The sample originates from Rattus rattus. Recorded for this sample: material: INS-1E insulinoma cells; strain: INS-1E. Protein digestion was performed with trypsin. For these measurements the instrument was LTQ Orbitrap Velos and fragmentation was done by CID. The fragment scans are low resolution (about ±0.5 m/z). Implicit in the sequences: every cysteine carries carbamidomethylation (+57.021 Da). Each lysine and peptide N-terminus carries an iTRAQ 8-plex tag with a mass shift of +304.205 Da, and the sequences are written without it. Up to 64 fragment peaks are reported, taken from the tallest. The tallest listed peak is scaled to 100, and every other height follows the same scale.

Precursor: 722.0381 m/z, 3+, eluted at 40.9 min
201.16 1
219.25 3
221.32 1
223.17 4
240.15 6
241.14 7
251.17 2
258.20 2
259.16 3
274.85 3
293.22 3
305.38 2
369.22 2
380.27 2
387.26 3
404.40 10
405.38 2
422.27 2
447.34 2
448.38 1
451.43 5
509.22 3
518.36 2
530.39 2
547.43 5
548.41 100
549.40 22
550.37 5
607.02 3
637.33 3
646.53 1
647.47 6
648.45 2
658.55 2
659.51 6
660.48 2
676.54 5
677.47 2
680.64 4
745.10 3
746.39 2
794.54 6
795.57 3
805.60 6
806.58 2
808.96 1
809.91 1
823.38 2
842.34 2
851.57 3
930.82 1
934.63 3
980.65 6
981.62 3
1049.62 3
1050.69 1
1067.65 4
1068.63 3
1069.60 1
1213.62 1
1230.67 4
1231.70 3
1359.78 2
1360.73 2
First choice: VNEFGESYEEQPK (almost certain, 99%)
Mods: only the fixed ones | Monoisotopic mass: 2163.0945 Da | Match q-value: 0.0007 | From protein: Lipid scramblase CLPTM1L (Clptm1l, A6JUX5) | Residues: 521-533 | Measured neutral mass: 2163.092 Da | Residues the ladder does not order: none
Explained peaks: [(451.43, "y1"), (548.41, "y2"), (274.85, "y2++"), (676.54, "y3"), (805.60, "y4"), (934.63, "y5"), (404.40, "b1"), (518.36, "b2"), (647.47, "b3"), (794.54, "b4"), (851.57, "b5"), (980.65, "b6"), (1067.65, "b7"), (1230.67, "b8"), (1359.78, "b9"), (680.64, "b9++"), (745.10, "b10++"), (530.39, "y2-H2O"), (659.51, "y3-NH3"), (1049.62, "b7-H2O"), (607.02, "b8-H2O++"), (405.38, "b1 isotope"), (648.45, "b3 isotope"), (660.48, "y3-NH3 isotope"), (677.47, "y3 isotope"), (795.57, "b4 isotope"), (806.58, "y4 isotope"), (981.62, "b6 isotope"), (1050.69, "b7-H2O isotope"), (1068.63, "b7 isotope"), (1231.70, "b8 isotope"), (1360.73, "b9 isotope")]